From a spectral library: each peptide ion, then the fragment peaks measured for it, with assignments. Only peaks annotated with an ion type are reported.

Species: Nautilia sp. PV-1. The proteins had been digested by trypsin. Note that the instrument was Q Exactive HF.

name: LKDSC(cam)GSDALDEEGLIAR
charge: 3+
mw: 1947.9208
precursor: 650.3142
mz_values: [102.055,175.119,187.072,217.081,229.118,229.129,242.186,245.076,246.155,359.239,420.118,467.700,472.323,529.345,604.273,640.376,658.387,748.328,769.416,787.429,863.354,884.444,902.456,916.381,934.391,1015.540,1029.456,1047.470,1162.495]
intensity_values: [10,19,4,12,8,4,5,19,27,35,3,5,14,100,4,6,54,4,14,44,17,11,86,5,40,13,4,5,9]
annotation: ["imm E","y1","int. DA","int. DE-CO","int. LD","y2-NH3","b2","int. DE","y2","y3","int. DSC(cam)G","b9^2","y4","y5","b5","y6-H2O","y6","b7","y7-H2O","y7","b8","y8-H2O","y8","b9-H2O","b9","y9","b10-H2O","b10","b11"]
Probability: 98%

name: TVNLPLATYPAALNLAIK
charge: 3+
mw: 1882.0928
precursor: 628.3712
mz_values: [129.102,136.076,141.102,147.113,169.097,173.128,183.149,200.139,201.123,211.144,228.134,240.134,260.196,282.181,299.171,315.166,331.234,353.218,383.228,400.255,410.239,412.255,428.250,455.789,467.262,525.302,558.360,580.344,671.443,719.427,742.481,792.461,810.468,813.518,910.571,1073.633,1174.674]
intensity_values: [6,100,10,10,13,51,12,11,22,14,11,9,5,15,7,26,7,5,11,4,4,7,10,46,6,5,8,12,11,4,27,11,6,26,81,7,7]
annotation: ["y1-H2O","imm Y","int. PA-CO","y1","int. PA","a2","int. LP-CO","int. NL-CO","b2","int. LP","int. NL","int. PAA","y2","int. PLA","int. ALN","b3","y3","int. PAAL","int. PLAT","a4","b4-H2O","int. ALNL","b4","y9^2","int. PAALN","b5","y5","int. PAALNL","y6","y14-H2O^2","y7","b8-H2O","b8","y8","y9","y10","y11"]
Probability: 99%

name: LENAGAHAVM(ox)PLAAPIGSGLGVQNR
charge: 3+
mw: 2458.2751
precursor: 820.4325
mz_values: [175.119,183.149,211.144,215.139,243.133,245.095,282.180,353.217,417.220,497.225,505.738,549.304,554.263,573.310,584.825,610.807,646.325,693.329,743.414,764.367,830.446,863.432,887.467,1000.548,1010.471,1080.581,1097.603,1168.640,1239.675,1291.650,1362.688]
intensity_values: [3,39,15,4,5,4,11,3,4,4,12,24,5,21,4,5,11,4,17,9,9,13,50,14,37,4,100,20,17,5,19]
annotation: ["y1","int. PL-CO","int. PL","a2","b2","int. M(ox)P","int. PLA","int. PLAA","y3","b10-NH3^2","b10^2","y11^2","b11^2","y5","y12^2","b12^2","b13^2","b7","y7","b8","y8","b9","y9","y10","b10","y11-NH3","y11","y12","y13","b13","b14"]
Probability: 99%

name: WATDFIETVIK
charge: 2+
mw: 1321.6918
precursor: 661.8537
mz_values: [120.081,129.102,130.086,147.112,159.091,230.128,258.123,260.196,314.208,359.169,364.148,443.248,460.311,589.354,702.435,849.509,964.537,1065.576,1136.615]
intensity_values: [36,24,12,31,100,62,41,24,6,7,12,6,23,28,29,36,20,55,33]
annotation: ["imm F","y1-H2O","y1-NH3","y1","imm W","a2","b2","y2","int. TVI","b3","int. TDF","int. IETV","y4","y5","y6","y7","y8","y9","y10"]
Probability: 99%